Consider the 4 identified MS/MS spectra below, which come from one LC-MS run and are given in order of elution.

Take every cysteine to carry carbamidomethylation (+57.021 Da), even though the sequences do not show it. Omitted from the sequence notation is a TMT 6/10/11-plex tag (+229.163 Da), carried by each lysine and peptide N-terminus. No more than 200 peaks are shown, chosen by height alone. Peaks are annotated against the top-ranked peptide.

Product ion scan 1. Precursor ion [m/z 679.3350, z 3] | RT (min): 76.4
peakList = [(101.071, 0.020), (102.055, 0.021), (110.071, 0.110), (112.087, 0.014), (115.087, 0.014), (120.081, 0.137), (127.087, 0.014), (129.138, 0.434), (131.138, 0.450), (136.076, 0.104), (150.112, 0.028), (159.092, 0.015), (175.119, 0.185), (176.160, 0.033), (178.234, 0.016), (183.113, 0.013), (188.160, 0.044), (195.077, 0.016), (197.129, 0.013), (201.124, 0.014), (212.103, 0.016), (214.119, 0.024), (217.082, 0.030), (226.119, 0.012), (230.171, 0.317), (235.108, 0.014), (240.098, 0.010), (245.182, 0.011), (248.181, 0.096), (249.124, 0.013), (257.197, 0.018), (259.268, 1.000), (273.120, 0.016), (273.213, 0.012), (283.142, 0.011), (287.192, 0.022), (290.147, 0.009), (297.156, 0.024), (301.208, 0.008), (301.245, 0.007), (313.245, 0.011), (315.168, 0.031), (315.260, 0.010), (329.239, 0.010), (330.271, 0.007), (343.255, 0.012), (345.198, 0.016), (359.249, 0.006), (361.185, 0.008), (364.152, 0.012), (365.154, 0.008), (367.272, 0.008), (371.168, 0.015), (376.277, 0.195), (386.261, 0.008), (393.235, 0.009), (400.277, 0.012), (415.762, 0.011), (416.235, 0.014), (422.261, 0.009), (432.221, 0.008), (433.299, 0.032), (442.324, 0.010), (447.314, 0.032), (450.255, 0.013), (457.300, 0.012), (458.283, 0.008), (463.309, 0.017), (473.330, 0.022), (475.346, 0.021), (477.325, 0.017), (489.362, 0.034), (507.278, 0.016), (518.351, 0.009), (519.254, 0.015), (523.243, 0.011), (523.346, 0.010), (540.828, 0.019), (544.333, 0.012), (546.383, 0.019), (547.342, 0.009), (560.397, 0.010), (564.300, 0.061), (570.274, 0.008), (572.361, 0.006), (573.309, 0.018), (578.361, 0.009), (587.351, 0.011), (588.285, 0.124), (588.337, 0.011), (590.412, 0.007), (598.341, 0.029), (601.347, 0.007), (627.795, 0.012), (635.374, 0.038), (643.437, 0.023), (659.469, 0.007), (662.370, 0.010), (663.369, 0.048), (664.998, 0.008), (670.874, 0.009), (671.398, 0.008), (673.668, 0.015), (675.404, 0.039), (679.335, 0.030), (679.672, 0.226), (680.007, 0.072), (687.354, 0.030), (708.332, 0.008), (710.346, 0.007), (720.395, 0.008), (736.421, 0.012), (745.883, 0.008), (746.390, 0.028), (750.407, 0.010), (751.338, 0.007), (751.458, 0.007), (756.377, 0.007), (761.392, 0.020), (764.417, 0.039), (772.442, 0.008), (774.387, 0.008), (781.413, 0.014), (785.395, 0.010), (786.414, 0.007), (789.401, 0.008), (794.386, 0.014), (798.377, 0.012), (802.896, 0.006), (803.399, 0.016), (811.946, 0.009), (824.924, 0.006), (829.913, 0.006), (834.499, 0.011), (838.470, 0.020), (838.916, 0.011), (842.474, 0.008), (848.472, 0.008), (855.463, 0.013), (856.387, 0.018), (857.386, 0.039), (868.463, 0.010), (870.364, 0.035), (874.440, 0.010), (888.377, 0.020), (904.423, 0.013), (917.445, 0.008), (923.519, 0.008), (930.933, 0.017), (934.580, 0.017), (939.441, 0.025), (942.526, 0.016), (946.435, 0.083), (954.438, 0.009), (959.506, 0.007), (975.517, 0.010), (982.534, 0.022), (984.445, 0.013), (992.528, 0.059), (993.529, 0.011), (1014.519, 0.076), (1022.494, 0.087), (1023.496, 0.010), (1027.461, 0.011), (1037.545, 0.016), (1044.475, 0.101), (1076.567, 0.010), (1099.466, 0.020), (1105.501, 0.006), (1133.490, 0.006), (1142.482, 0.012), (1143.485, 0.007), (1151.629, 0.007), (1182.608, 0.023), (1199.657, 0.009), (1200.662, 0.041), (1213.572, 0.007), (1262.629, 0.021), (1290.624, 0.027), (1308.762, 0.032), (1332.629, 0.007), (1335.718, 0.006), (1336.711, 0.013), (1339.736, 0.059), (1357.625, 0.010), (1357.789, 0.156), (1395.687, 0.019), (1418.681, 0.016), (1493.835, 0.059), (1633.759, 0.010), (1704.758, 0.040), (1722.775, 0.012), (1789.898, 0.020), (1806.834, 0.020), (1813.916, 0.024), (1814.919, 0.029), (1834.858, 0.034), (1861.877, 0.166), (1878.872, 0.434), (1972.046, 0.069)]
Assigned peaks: 175.119 [y1] | 290.147 [y2] | 361.185 [y3] | 432.221 [y4] | 519.254 [y5] | 1044.475 [y9] | 287.192 [b1] | 450.255 [b2] | 507.278 [b3] | 564.300 [b4] | 663.369 [b5] | 764.417 [b6] | 992.528 [b8] | 1290.624 [b10] | 1418.681 [b11] | 1861.877 [b16] | 273.120 [y2-NH3] | 1142.482 [y10-NH3] | 627.795 [y11-H2O^2+] | 422.261 [a2] | 635.374 [a5] | 736.421 [a6] | 1262.629 [a10] | 673.668 [prec-NH3^3+] | 679.335 [prec^3+] | 101.071 [imm. Q] | 112.087 [imm. R-NH3] | 120.081 [imm. F] | 136.076 [imm. Y] | 230.171 [cleaved tag] | 129.138 [tag reporter] | 131.138 [tag reporter] | 993.529 [b8 iso1] | 1143.485 [y10-NH3 iso1]
Assignment: GYGGVTIDFEQVSAADR, carrying a sodium ion in place of a proton (+21.982 Da) at an undetermined site, probability 0.90
Protein's organism: Bacillus subtilis

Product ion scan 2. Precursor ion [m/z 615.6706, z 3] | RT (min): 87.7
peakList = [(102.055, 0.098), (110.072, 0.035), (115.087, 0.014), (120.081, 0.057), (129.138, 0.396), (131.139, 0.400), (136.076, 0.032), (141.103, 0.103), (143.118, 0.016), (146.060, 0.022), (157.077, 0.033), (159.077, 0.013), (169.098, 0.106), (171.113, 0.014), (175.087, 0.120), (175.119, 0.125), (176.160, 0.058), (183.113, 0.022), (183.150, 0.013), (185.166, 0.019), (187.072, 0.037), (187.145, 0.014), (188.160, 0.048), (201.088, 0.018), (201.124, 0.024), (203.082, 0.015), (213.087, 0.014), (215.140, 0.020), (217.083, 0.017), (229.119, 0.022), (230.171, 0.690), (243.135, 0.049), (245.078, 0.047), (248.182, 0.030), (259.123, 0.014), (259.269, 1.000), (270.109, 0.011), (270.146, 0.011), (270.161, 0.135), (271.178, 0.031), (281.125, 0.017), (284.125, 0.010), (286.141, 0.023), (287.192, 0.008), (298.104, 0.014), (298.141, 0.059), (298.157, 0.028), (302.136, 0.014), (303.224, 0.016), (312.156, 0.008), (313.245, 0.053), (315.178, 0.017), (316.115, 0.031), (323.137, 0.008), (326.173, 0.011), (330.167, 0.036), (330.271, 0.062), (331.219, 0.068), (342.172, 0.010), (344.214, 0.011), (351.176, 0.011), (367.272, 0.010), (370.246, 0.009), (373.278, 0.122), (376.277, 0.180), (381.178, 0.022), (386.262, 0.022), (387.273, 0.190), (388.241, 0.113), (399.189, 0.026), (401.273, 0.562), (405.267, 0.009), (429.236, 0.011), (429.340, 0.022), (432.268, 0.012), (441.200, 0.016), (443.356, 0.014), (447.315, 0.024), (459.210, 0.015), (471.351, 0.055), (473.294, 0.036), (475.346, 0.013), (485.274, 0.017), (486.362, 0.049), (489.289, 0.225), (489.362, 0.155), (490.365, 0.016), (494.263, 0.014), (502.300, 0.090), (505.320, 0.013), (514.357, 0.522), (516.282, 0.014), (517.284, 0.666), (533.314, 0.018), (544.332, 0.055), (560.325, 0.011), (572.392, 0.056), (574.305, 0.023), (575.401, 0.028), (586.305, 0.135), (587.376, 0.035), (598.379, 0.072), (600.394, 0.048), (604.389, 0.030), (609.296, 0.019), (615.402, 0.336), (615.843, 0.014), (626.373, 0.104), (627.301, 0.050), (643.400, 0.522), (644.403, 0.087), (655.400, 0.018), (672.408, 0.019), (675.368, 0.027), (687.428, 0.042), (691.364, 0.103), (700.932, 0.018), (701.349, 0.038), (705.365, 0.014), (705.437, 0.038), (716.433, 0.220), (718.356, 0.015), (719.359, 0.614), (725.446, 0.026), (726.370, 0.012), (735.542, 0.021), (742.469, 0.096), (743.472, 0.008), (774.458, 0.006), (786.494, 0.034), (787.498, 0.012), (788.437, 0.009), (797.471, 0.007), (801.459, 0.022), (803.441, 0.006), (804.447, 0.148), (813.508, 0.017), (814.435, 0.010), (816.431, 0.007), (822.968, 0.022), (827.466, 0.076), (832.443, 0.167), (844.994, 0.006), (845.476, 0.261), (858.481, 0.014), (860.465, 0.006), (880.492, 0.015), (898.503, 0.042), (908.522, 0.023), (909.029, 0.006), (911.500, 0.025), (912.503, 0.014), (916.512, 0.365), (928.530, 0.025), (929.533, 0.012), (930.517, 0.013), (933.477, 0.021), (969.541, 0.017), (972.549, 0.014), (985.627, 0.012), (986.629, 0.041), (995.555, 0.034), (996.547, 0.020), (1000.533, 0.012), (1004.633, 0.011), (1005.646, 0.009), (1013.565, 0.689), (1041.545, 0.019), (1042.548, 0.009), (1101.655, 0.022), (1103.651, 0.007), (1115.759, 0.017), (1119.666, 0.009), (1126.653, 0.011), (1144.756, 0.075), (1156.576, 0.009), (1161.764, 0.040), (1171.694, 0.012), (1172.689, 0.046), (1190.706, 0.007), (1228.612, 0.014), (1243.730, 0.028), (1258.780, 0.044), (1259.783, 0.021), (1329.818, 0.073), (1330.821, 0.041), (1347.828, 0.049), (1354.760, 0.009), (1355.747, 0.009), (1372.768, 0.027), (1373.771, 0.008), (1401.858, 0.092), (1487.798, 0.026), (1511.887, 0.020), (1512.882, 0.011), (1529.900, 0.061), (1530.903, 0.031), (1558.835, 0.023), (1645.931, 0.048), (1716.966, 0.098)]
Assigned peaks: 175.119 [y1] | 387.273 [y3] | 502.300 [y4] | 716.433 [y6] | 845.476 [y7] | 916.512 [y8] | 1013.565 [y9] | 1126.653 [y10] | 331.219 [b1] | 388.241 [b2] | 517.284 [b3] | 719.359 [b4] | 832.443 [b5] | 1000.533 [b7] | 271.178 [y2-NH3] | 370.246 [y3-NH3] | 485.274 [y4-NH3] | 827.466 [y7-H2O] | 898.503 [y8-H2O] | 995.555 [y9-H2O] | 701.349 [b4-H2O] | 814.435 [b5-H2O] | 303.224 [a1] | 489.289 [a3] | 691.364 [a4] | 804.447 [a5] | 284.125 [internal AET-H2O] | 298.141 [internal PAE] | 302.136 [internal AET] | 312.156 [internal TLD-H2O] | 330.167 [internal TLD] | 399.189 [internal PAET] | 429.236 [internal TLDV] | 459.210 [internal ETLD] | 627.301 [internal PAETLD] | 102.055 [imm. E] | 230.171 [cleaved tag] | 129.138 [tag reporter] | 131.139 [tag reporter]
Assignment: TGEW[Oxidation]LPAETLDVIR, probability 0.90
Calculated mass: 1843.9883 Da
Share of listed intensity explained: 44%
Protein's organism: Bacillus subtilis

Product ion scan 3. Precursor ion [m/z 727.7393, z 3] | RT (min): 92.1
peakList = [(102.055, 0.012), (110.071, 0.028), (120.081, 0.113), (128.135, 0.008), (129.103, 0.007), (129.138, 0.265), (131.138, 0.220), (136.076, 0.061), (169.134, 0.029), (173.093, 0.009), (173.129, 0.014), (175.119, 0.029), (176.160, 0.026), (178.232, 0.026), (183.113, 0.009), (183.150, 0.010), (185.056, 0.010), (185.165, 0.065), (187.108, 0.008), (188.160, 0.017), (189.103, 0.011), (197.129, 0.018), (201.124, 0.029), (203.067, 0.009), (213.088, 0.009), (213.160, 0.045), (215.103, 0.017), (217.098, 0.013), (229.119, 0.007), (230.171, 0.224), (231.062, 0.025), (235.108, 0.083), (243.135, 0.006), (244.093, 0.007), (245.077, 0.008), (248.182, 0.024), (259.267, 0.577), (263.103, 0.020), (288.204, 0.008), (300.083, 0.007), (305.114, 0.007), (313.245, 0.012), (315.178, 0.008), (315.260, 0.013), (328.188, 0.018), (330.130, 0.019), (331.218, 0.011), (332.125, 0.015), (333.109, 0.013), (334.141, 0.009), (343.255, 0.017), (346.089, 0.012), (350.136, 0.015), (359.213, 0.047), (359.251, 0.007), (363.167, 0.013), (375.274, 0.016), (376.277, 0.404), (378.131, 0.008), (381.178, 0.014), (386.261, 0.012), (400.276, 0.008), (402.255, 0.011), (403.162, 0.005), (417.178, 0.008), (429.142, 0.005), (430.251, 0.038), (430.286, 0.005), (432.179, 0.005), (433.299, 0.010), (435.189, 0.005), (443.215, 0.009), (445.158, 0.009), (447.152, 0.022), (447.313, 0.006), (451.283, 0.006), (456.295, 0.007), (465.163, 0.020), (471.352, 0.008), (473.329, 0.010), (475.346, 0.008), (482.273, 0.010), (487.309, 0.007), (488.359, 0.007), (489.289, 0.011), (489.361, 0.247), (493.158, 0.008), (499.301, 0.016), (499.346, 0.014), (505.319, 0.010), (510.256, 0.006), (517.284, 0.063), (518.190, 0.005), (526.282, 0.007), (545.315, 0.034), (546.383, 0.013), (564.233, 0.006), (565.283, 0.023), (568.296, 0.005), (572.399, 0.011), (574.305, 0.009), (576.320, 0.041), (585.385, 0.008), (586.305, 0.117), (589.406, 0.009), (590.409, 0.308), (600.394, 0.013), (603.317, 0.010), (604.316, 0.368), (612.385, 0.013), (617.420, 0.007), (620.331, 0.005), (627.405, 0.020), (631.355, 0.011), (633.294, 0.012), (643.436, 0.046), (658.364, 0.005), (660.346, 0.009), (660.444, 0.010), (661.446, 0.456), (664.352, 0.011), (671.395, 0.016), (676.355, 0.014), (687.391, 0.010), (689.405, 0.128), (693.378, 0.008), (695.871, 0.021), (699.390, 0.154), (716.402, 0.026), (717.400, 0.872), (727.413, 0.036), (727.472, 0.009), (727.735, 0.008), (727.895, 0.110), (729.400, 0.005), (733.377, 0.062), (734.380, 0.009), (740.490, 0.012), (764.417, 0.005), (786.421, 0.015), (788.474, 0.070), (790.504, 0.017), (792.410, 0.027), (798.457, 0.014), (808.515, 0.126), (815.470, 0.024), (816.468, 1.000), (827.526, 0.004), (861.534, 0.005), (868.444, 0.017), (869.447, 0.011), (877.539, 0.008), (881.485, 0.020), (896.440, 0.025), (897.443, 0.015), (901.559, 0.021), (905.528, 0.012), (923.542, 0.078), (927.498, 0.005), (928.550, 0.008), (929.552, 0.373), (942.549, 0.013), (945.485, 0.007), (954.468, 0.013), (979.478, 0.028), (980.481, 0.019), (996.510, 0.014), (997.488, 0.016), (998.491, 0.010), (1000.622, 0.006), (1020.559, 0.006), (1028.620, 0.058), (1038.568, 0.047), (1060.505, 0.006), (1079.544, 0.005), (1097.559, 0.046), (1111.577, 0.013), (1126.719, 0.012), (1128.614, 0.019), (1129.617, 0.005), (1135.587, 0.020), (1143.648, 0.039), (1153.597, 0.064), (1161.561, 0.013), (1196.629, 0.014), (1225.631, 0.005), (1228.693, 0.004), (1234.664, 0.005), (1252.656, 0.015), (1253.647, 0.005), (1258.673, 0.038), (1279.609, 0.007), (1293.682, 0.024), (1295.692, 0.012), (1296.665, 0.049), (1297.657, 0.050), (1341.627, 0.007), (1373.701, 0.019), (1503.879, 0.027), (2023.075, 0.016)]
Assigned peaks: 376.277 [y1] | 489.361 [y2] | 590.409 [y3] | 661.446 [y4] | 808.515 [y5] | 923.542 [y6] | 1038.568 [y7] | 1153.597 [y8] | 1252.656 [y9] | 359.213 [b1] | 430.251 [b2] | 517.284 [b3] | 604.316 [b4] | 717.400 [b5] | 816.468 [b6] | 929.552 [b7] | 1028.620 [b8] | 1143.648 [b9] | 1258.673 [b10] | 1373.701 [b11] | 359.251 [y1-NH3] | 471.352 [y2-H2O] | 572.399 [y3-H2O] | 643.436 [y4-H2O] | 790.504 [y5-H2O] | 905.528 [y6-H2O] | 1020.559 [y7-H2O] | 1135.587 [y8-H2O] | 568.296 [y8-H2O^2+] | 1234.664 [y9-H2O] | 586.305 [b4-H2O] | 699.390 [b5-H2O] | 798.457 [b6-H2O] | 331.218 [a1] | 402.255 [a2] | 489.289 [a3] | 576.320 [a4] | 689.405 [a5] | 788.474 [a6] | 901.559 [a7] | 1000.622 [a8] | 173.093 [internal AT] | 173.129 [internal SL-CO] | 183.113 [internal SL-H2O] | 185.165 [internal LV-CO] | 187.108 [internal VD-CO] | 201.124 [internal SL] | 203.067 [internal DD-CO] | 213.160 [internal LV] | 215.103 [internal VD] | 231.062 [internal DD] | 235.108 [internal N[Deamidated]F-CO] | 263.103 [internal N[Deamidated]F] | 328.188 [internal LVD] | 330.130 [internal VDD] | 334.141 [internal N[Deamidated]FA] | 346.089 [internal DDN[Deamidated]] | 378.131 [internal DN[Deamidated]F] | 435.189 [internal N[Deamidated]FAT] | 443.215 [internal LVDD] | 445.158 [internal VDDN[Deamidated]] | 493.158 [internal DDN[Deamidated]F] | 102.055 [imm. E] | 120.081 [imm. F] | 230.171 [cleaved tag] | 128.135 [tag reporter] | 129.138 [tag reporter] | 131.138 [tag reporter]
Assignment: EASSLVLVDDN[Deamidated]FATIK, probability 0.99
Calculated mass: 2180.1982 Da
Share of listed intensity explained: 73%
Protein's organism: Bacillus subtilis

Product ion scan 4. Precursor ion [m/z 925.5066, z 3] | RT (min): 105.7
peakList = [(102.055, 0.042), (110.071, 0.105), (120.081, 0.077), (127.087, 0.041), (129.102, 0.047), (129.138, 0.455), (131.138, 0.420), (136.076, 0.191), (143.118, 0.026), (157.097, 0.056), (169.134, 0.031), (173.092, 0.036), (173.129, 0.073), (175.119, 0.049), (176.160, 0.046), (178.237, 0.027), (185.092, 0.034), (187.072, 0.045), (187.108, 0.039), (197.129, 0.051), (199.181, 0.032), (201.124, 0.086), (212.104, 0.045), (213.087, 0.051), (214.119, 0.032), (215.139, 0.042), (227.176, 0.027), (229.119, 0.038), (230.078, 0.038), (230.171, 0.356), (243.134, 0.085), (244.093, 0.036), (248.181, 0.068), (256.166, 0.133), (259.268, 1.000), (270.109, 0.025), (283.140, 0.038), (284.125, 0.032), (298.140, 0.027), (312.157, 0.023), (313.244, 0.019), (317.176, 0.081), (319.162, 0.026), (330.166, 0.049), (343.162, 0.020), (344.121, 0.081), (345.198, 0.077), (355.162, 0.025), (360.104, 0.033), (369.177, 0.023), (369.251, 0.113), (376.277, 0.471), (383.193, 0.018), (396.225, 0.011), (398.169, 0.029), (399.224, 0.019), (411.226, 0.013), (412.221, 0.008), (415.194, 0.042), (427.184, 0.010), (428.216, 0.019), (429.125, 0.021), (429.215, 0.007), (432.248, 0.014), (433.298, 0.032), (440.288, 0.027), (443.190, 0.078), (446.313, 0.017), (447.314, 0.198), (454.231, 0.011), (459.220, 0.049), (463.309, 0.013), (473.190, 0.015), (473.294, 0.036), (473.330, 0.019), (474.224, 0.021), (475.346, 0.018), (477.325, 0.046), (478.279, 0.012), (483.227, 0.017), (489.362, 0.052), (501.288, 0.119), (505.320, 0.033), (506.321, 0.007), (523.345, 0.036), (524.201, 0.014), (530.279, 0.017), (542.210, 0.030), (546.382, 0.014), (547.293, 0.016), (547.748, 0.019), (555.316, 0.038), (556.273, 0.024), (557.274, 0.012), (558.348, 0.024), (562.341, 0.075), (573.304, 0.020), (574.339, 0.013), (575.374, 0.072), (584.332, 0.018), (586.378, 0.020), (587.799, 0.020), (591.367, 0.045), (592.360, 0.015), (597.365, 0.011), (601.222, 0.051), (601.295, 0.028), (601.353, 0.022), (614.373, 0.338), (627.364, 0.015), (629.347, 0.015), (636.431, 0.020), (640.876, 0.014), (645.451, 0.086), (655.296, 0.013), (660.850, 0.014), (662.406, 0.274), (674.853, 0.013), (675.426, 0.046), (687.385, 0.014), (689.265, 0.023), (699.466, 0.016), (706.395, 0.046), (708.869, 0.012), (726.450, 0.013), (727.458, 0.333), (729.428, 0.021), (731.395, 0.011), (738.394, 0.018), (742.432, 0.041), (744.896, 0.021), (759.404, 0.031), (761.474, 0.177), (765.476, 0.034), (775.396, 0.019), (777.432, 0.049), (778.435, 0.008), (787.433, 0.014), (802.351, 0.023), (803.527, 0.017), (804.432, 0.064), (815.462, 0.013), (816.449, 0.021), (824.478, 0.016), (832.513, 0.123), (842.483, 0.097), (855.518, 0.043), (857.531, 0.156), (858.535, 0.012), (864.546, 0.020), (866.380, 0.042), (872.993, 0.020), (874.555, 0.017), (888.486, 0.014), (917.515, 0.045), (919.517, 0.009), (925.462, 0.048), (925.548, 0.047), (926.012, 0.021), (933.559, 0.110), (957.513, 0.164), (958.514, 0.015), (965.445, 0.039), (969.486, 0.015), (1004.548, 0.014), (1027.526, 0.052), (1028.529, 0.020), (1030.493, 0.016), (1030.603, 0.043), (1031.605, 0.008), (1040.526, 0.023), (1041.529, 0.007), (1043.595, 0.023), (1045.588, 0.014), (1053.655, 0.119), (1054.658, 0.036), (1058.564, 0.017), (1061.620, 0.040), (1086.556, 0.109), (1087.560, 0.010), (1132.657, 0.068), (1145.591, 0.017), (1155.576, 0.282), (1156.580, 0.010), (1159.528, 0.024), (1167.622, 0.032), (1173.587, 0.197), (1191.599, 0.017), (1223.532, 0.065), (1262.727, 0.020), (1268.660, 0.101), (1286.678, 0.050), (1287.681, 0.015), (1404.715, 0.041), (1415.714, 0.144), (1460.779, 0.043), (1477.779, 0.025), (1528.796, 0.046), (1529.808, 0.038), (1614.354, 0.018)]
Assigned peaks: 376.277 [y1] | 447.314 [y2] | 575.374 [y3] | 662.406 [y4] | 761.474 [y5] | 832.513 [y6] | 933.559 [y7] | 1061.620 [y8] | 1132.657 [y9] | 345.198 [b1] | 501.288 [b3] | 614.373 [b4] | 727.458 [b5] | 842.483 [b6] | 957.513 [b7] | 1086.556 [b8] | 1173.587 [b9] | 1286.678 [b10] | 1415.714 [b11] | 1528.796 [b12] | 558.348 [y3-NH3] | 824.478 [b6-H2O] | 1155.576 [b9-H2O] | 1268.660 [b10-H2O] | 473.294 [a3] | 586.378 [a4] | 699.466 [a5] | 1058.564 [a8] | 1145.591 [a9] | 129.102 [internal GV-CO] | 157.097 [internal GV] | 173.092 [internal TA] | 173.129 [internal SL-CO] | 187.108 [internal VS] | 199.181 [internal IL-CO] | 201.124 [internal SL] | 215.139 [internal LE-CO] | 227.176 [internal IL] | 229.119 [internal LN[Deamidated]] | 243.134 [internal LE] | 312.157 [internal ESL-H2O] | 330.166 [internal ESL] | 360.104 [internal N[Deamidated]DE] | 473.190 [internal LN[Deamidated]DE] | 102.055 [imm. E] | 230.171 [cleaved tag] | 129.138 [tag reporter] | 131.138 [tag reporter] | 958.514 [b7 iso1] | 1087.560 [b8 iso1] | 1156.580 [b9-H2O iso1] | 1287.681 [b10 iso1] | 1529.808 [b12 iso1]
Assignment: DGVILN[Deamidated]DESLELLAQTAVSQAK picked at isotope +1, probability 0.90
Calculated mass: 2772.5163 Da
Share of listed intensity explained: 50%
Protein's organism: Bacillus subtilis

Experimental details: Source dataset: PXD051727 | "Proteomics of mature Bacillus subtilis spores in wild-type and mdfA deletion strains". The analysed material came from Bacillus subtilis PY79. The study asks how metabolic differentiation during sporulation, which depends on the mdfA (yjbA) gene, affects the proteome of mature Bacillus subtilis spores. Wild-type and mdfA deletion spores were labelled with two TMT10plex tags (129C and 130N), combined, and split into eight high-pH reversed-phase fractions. Conditions of this sample: strain: PY79; material: mature spores; extract: high pH reversed-phase peptide fraction; fraction: 3. The proteins had been digested by trypsin. Source instrument: Orbitrap Fusion.